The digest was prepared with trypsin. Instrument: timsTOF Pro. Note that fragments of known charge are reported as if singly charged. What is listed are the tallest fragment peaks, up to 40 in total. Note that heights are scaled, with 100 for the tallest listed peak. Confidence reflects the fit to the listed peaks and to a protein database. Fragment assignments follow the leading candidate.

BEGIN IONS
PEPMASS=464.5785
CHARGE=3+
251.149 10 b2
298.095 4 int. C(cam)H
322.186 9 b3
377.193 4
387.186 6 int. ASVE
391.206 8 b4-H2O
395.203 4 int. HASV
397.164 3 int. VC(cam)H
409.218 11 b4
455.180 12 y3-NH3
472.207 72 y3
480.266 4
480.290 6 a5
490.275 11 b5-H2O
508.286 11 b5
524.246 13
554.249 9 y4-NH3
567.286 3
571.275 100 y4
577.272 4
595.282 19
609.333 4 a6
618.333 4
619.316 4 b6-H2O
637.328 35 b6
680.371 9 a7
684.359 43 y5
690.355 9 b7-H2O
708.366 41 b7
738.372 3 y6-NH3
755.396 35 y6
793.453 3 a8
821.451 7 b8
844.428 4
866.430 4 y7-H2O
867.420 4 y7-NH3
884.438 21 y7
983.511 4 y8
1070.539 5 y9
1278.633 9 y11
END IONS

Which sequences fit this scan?
1) LHASVEALVC(cam)HR	confident

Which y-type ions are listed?
y3, y4, y5, y6, y7, y8, y9 and y11.